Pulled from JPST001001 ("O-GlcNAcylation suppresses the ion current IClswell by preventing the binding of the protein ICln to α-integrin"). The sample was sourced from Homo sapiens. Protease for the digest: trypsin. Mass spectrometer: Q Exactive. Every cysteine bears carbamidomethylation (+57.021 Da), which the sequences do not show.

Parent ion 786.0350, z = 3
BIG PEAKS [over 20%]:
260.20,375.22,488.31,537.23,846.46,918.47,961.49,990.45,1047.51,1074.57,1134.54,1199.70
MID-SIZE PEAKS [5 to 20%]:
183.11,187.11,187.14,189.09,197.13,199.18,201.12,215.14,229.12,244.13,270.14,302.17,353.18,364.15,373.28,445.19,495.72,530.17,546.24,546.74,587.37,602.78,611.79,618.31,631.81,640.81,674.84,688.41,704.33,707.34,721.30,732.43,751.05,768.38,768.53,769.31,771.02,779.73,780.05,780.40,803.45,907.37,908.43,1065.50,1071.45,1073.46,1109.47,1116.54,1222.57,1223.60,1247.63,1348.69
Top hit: WGGQEYSVTTLSEDDTVLDLK [secure]
PTMs: none; Calculated monoisotopic mass: 2355.1118 Da; Intensity explained: 53%; Protein: Ubiquitin-like domain-containing CTD phosphatase 1 (UBLCP1, Q8WVY7); Location: 9-29; Organism: Homo sapiens; Order not shown by the fragments: W1-Y6, S7-T9, D15-T16, L20-K21
Peaks accounted for: internal-VT-H2O (183.11); internal-SV (187.11); internal-TL-CO (187.14); internal-TL-H2O (197.13); internal-VT (201.12); internal-TL (215.14); internal-LD (229.12); y_2 (260.20); internal-VTT (302.17); y_3 (375.22); internal-LSED (445.19); y_4 (488.31); y_5 (587.37); y_12++ (674.84); b_6 (721.30); parent-H2O+++ (780.05); y_7 (803.45); y_8 (918.47); y_9 (1047.51); b_10 (1109.47); y_10-H2O (1116.54); y_10 (1134.54); b_11 (1222.57); y_11 (1247.63); y_12 (1348.69)